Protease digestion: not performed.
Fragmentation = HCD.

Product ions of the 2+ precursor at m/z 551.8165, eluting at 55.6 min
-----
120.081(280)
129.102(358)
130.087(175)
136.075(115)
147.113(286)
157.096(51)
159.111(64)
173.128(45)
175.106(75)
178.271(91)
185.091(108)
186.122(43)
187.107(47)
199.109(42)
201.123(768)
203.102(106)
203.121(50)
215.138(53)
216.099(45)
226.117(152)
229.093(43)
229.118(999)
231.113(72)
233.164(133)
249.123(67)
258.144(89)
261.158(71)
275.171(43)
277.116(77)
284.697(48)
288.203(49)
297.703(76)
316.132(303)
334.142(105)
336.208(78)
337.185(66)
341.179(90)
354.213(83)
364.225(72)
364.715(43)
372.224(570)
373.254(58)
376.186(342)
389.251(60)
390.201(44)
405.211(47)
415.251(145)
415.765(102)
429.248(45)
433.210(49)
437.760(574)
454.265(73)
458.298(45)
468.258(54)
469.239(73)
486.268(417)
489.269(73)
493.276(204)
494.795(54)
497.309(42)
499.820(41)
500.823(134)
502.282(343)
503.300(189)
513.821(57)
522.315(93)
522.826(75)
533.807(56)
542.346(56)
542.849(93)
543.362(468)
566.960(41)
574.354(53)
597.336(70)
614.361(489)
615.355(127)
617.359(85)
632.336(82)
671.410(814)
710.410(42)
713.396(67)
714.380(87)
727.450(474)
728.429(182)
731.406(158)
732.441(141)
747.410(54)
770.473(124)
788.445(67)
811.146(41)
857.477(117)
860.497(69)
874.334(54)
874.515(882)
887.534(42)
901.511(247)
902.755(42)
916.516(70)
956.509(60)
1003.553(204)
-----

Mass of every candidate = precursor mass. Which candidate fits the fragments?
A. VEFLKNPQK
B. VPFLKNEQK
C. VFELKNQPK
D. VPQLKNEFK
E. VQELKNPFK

Answer: A
b and y ions that find a matching peak: 17 for A, 5 for B, 13 for C, 4 for D and 4 for E.

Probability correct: 99%
Peak labels:
imm(F): 120.081
y1-H2O: 129.102
y1-NH3: 130.087
y1: 147.113
a2: 201.123
internal PQ: 226.117
b2: 229.118
internal FL-CO: 233.164
internal EF-CO: 249.123
y2-NH3: 258.144
internal FL: 261.158
y2: 275.171
internal EF: 277.116
y3-H2O: 354.213
y6²⁺: 364.225
y3: 372.224
b3: 376.186
internal EFL: 390.201
y7-NH3²⁺: 429.248
y7²⁺: 437.760
y4-H2O: 468.258
y4-NH3: 469.239
y4: 486.268
b4: 489.269
y8-H2O²⁺: 493.276
y8²⁺: 502.282
internal FLKN: 503.300
y5-NH3: 597.336
y5: 614.361
b5: 617.359
y6-NH3: 710.410
b6-H2O: 713.396
b6-NH3: 714.380
y6: 727.450
b6: 731.406
y7-NH3: 857.477
y7: 874.515
b8: 956.509
y8: 1003.553